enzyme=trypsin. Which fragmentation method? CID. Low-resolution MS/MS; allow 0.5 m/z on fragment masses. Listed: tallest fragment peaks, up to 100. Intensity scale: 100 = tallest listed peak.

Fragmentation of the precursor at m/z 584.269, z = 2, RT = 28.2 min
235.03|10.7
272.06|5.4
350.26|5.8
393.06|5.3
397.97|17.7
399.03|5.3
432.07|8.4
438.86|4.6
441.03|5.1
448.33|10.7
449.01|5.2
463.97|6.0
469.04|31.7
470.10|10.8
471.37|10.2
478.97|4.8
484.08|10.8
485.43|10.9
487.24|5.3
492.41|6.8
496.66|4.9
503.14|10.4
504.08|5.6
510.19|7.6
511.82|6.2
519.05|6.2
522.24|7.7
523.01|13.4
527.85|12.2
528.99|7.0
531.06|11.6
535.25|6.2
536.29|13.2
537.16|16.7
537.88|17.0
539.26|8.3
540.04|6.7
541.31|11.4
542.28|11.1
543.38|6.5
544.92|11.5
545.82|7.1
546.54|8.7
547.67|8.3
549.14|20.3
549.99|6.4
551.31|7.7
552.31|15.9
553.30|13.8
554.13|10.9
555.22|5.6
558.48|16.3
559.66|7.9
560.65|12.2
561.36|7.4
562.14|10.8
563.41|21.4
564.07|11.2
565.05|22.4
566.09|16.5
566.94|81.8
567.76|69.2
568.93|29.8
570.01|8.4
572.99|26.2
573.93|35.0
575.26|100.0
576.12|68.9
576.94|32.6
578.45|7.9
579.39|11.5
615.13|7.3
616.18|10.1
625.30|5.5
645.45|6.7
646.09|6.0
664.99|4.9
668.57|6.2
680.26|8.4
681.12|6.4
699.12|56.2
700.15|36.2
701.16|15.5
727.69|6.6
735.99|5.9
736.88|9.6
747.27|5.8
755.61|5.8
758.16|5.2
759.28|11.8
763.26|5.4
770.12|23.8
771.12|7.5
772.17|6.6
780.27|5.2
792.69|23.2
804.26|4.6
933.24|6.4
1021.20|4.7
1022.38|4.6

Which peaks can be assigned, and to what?
235.03 -> b2+ | 272.06 -> y2+ | 397.97 -> b3+ | 399.03 -> b3+ 13C | 432.07 -> y3+ | 441.03 -> a4+ | 469.04 -> b4+ | 470.10 -> b4+ 13C | 503.14 -> y4+ | 575.26 -> precursor-H2O++ | 699.12 -> y6+ | 770.12 -> y7+ | 771.12 -> y7+ 13C | 933.24 -> y8+

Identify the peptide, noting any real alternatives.
- M[Oxidation]SYAPVAC[Carbamidomethyl]PR	98%

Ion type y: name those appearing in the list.
y2, y3, y4, y6, y7 and y8.

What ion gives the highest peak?
For m/z 575.26, the assignment is precursor-H2O++: the whole peptide after loss of water.

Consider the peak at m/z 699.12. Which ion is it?
You are looking at y6+ at m/z 699.12, which corresponds to the last 6 residues (PVACPR), charge 1+.

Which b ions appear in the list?
b2, b3 and b4.